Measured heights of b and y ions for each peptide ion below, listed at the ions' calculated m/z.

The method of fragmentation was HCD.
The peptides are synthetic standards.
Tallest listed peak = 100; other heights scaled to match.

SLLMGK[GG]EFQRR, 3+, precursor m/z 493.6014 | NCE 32
175.119  3% y1
201.123  13% b2
314.207  2% b3
489.267  2% y6^2
517.778  26% y7^2
574.792  4% b9^2
583.298  56% y8^2
639.840  100% y9^2
696.382  3% y10^2

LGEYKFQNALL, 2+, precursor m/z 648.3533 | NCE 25
132.102  9% y1
171.113  9% b2
245.186  39% y2
300.155  14% b3
316.223  2% y3
430.266  1% y4
463.219  12% b4
490.745  34% b8^2
526.264  100% b9^2
558.325  1% y5
563.301  2% y9^2
582.806  25% b10^2
591.314  6% b5
591.811  1% y10^2
738.382  5% b6
833.488  5% y7
866.441  11% b7
980.484  9% b8
996.551  8% y8
1051.521  73% b9
1125.594  3% y9
1164.605  10% b10
1182.615  6% y10

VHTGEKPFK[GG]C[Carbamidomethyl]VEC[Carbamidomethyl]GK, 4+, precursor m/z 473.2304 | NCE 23
147.113  3% y1
204.134  5% y2
237.135  50% b2
247.107  2% y4^2
326.674  4% b6^2
338.182  8% b3
364.165  38% y3
375.201  3% b7^2
376.657  2% y6^2
380.205  12% b9^3
413.527  24% y9^3
433.549  19% b10^3
466.571  24% b11^3
493.208  83% y4
497.726  9% y7^2
509.586  11% b12^3
518.246  6% y12^3
524.246  15% b5
551.929  100% y13^3
562.929  4% b13^3
569.804  3% b9^2
571.260  6% y8^2
581.936  3% b14^3
592.276  36% y5
597.615  42% y14^3
619.786  53% y9^2
649.819  9% b10^2
652.341  12% b6
683.834  4% y10^2
699.353  3% b11^2
748.355  5% y11^2
752.307  14% y6
776.866  5% y12^2

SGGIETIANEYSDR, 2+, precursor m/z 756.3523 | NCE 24
175.119  5% y1
202.082  9% b3
290.146  2% y2
315.166  20% b4
377.178  10% y3
444.209  17% b5
540.241  13% y4
545.257  15% b6
599.273  4% y10^2
655.815  3% y11^2
658.341  10% b7
669.284  8% y5
684.326  1% y12^2
729.378  6% b8
783.327  36% y6
843.421  2% b9
854.364  100% y7
967.448  37% y8
972.463  4% b10
1068.496  55% y9
1135.527  2% b11
1197.538  57% y10

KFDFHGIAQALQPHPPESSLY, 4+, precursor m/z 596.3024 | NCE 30
182.081  100% y1
295.165  9% y2
366.677  2% b6^2
391.198  2% b3
410.221  1% b11^3
423.219  5% b7^2
458.737  6% b8^2
513.748  1% y9^2
522.767  12% b9^2
558.285  24% b10^2
614.827  13% b11^2
638.660  4% b17^3
667.671  5% b18^3
675.325  3% b5
678.857  13% b12^2
696.681  5% b19^3
795.912  5% b14^2
844.439  1% b15^2
845.430  4% b7
916.468  3% b8
957.487  2% b17^2
1001.003  3% b18^2
1026.489  7% y9
1044.526  16% b9
1115.563  1% b10
1228.647  1% b11
1356.706  1% b12

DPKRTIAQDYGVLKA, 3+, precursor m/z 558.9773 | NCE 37
213.087  3% b2
218.150  100% y2
299.669  3% b5^2
325.697  3% y6^2
331.234  33% y3
356.211  2% b6^2
391.730  2% b7^2
430.302  4% y4
447.240  18% y8^2
455.759  75% b8^2
487.324  31% y5
497.283  15% b4
513.272  24% b9^2
594.804  5% b10^2
598.331  5% b5
623.315  33% b11^2
650.387  24% y6
667.875  2% y12^2
672.849  8% b12^2
711.415  7% b6
729.391  6% b13^2
731.922  6% y13^2
765.414  18% y7
780.449  4% y14^2
782.452  7% b7
893.473  8% y8
910.510  22% b8
964.510  5% y9
1025.537  8% b9
1245.622  22% b11
1344.691  6% b12

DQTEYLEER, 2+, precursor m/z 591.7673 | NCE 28
175.119  17% y1
244.093  60% b2
304.162  26% y2
345.140  12% b3
433.204  26% y3
474.183  4% b4
546.288  34% y4
709.352  68% y5
838.394  50% y6
939.442  100% y7

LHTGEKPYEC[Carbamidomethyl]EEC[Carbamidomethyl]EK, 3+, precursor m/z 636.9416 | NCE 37
147.113  13% y1
251.150  100% b2
276.155  6% y2
352.198  8% b3
436.186  21% y3
538.262  3% b5
565.229  13% y4
622.234  9% y9^2
666.357  2% b6
686.281  6% y10^2
694.271  11% y5
779.313  4% y12^2
829.837  9% y13^2
854.302  23% y6
983.344  18% y7
1146.408  15% y8
1243.461  48% y9

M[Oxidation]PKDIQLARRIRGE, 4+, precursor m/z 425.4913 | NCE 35
181.095  14% y3^2
245.095  2% b2
286.507  1% y7^3
315.688  3% y5^2
324.202  2% y8^3
361.183  4% y3
366.888  7% y9^3
404.583  90% y10^3
429.257  5% y7^2
442.925  100% y11^3
474.267  3% y4
485.623  45% y12^3
485.799  7% y8^2
488.217  2% b4
517.974  34% y13^3
549.828  6% y9^2
606.370  5% y10^2
663.884  9% y11^2
727.931  4% y12^2

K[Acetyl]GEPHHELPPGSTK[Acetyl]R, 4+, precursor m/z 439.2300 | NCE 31
175.119  14% y1
228.134  23% b2
267.156  2% y4^2
324.163  2% b8^3
344.193  2% y6^2
345.224  14% y2
357.177  16% b3
364.677  12% b6^2
392.719  7% y7^2
429.199  71% b7^2
446.272  16% y3
485.741  100% b8^2
533.304  23% y4
534.267  14% b9^2
590.326  49% y5
687.378  27% y6
728.347  3% b6
857.390  12% b7
970.474  12% b8

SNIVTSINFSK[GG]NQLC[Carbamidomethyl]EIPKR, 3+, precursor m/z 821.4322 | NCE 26
175.119  3% y1
202.082  49% b2
315.166  38% b3
400.267  19% y3
401.716  1% y6^2
414.235  8% b4
513.351  4% y4
515.282  2% b5
602.314  1% b6
642.393  2% y5
700.377  3% y10^2
743.893  4% y11^2
802.424  8% y6
817.428  6% y12^2
874.449  23% y13^2
915.508  4% y7
930.991  12% y14^2
974.507  36% y15^2
1025.031  100% y16^2
1043.567  4% y8
1074.565  70% y17^2
1131.107  15% y18^2
1157.609  5% y9
1399.747  2% y10
1486.779  3% y11